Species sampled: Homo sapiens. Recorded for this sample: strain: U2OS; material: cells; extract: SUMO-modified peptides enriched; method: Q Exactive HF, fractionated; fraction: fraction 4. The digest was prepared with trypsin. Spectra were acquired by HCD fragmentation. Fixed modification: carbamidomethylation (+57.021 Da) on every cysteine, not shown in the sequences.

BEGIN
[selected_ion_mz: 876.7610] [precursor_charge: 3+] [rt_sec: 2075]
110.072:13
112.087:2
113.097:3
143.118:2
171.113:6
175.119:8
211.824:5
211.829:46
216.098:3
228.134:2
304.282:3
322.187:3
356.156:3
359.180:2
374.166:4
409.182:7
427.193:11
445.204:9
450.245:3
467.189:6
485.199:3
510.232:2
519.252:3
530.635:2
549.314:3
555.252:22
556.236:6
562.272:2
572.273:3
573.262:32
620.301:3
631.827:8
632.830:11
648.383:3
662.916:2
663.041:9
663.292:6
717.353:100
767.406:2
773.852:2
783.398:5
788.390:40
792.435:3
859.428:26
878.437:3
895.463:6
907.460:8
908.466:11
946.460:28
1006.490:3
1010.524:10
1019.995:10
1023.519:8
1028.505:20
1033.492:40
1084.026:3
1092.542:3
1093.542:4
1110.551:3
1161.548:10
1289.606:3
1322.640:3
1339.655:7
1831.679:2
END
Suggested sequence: GGTSAAQPLNLSQNQQSSAAPTSQER (0.99)
Molecular formula: C105H174N36O43; Calculated mass: 2627.2535 Da; Mass error: +2.9 ppm; Cleavages seen: 16 of 25; Organism: Homo sapiens; Neutral mass: 2627.261 Da; Stretches of unproven order: G1-T3, S4-A5, P8-L9, N10-L11, S12-N14, S23-E25
Identified fragments:
  175.119 y1
  519.252 y4
  620.301 y5
  717.353 y6
  359.180 y6++
  788.390 y7
  859.428 y8
  946.460 y9
  1033.492 y10
  1161.548 y11
  1289.606 y12
  1028.505 y19++
  1092.542 y20++
  216.098 b3
  374.166 b5
  445.204 b6
  573.262 b7
  783.398 b9
  1010.524 b11
  1339.655 b14
  572.273 y11-H2O++
  1019.995 y19-NH3++
  1084.026 y20-NH3++
  356.156 b5-H2O
  427.193 b6-H2O
  555.252 b7-H2O
  556.236 b7-NH3
  1322.640 b14-NH3
  228.134 LN internal
  112.087 Imm-R-NH3